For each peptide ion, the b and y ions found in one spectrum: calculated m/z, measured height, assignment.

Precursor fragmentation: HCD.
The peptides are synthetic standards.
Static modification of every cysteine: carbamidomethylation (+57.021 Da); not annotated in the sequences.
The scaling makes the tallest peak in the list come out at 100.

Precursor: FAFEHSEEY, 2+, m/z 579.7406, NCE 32
182.0812 100 y1
219.1128 61 b2
311.1237 6 y2
632.2827 17 b5
664.2573 30 y5
719.3148 15 b6
793.2999 8 y6
848.3574 32 b7
940.3683 55 y7
977.4000 40 b8
1011.4054 38 y8

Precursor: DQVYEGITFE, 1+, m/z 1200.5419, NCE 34
148.0604 3 y1
244.0928 100 b2
295.1288 14 y2
343.1612 75 b3
396.1765 5 y3
506.2245 10 b4
635.2672 7 b5
692.2886 13 b6
805.3727 3 b7
906.4203 2 b8

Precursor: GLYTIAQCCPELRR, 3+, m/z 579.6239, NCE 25
171.1128 15 b2
175.1190 2 y1
334.1761 8 b3
335.7034 1 y5²⁺
415.7187 1 y6²⁺
435.2238 10 b4
444.3041 1 y3
495.7340 5 y7²⁺
548.3079 2 b5
559.7633 17 y8²⁺
595.2819 90 y9²⁺
619.3450 1 b6
651.8239 65 y10²⁺
670.3995 1 y5
702.3477 100 y11²⁺
783.8794 92 y12²⁺

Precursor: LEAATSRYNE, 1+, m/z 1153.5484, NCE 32
243.1339 18 b2
262.1034 4 y2
314.1711 29 b3
385.2082 14 b4
425.1667 7 y3
486.2558 8 b5
573.2878 2 b6
581.2678 10 y4
668.2998 13 y5
729.3890 39 b7
769.3475 7 y6
840.3846 6 y7
892.4523 7 b8
911.4218 100 y8
1006.4952 33 b9

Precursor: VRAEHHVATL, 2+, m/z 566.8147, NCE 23
233.1496 8 y2
365.6908 38 b6²⁺
403.2551 7 y4
415.2250 79 b7²⁺
450.7436 100 b8²⁺
456.2565 6 b4
501.2674 35 b9²⁺
540.3140 14 y5
593.3154 15 b5
677.3729 6 y6
730.3743 16 b6
829.4427 11 b7

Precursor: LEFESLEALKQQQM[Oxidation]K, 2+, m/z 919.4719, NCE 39
147.1128 5 y1
243.1339 100 b2
294.1482 14 y2
390.2024 11 b3
422.2068 3 y3
519.2449 2 b4
550.2654 3 y4
606.2770 5 b5
678.3239 6 y5
806.4189 6 y6
990.5401 4 y8
1119.5826 3 y9
1232.6667 1 y10
1319.6987 1 y11